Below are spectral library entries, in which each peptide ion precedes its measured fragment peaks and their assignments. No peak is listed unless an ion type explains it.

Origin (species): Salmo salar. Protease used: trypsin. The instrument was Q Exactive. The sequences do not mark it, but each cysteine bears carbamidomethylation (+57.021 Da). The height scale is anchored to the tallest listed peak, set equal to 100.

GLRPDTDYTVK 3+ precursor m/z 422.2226
[171.112,14] "b2"; [213.087,18] "int. PD"; [246.181,53] "y2"; [251.102,19] "int. DY-CO"; [279.098,12] "int. DY";
[299.219,12] "a3"; [327.214,61] "b3"; [347.229,54] "y3"; [362.133,26] "int. TDY-H2O"; [369.188,35] "int. RPD";
[380.145,15] "int. TDY"; [429.161,10] "int. PDTD"; [492.282,19] "y4-H2O"; [510.293,49] "y4"; [539.293,100] "b5";
[622.328,24] "b6-H2O"; [625.320,33] "y5"; [640.339,17] "b6"; [737.352,17] "b7-H2O"; [755.369,56] "b7";
[920.441,11] "y8-H2O"
Probability correct: 99%

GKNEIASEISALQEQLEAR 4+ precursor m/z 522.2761
[159.076,13] "int. AS"; [175.119,36] "y1"; [217.082,19] "int. SE"; [242.150,20] "int. LQ"; [246.156,78] "y2";
[254.149,17] "int. IAS-H2O"; [272.160,20] "int. IAS"; [357.178,27] "int. NEI"; [375.197,54] "y3"; [428.222,20] "y7-H2O 2+";
[429.211,20] "b4"; [488.283,72] "y4"; [542.289,16] "b5"; [598.328,12] "y5-H2O"; [599.316,19] "y5-NH3";
[613.331,11] "b6"; [616.341,48] "y5"; [727.368,15] "y6-H2O"; [745.382,100] "y6"; [829.395,26] "b8";
[856.409,34] "y7-NH3"; [873.441,48] "y7"; [986.520,26] "y8"; [1144.606,21] "y10"
Probability correct: 99%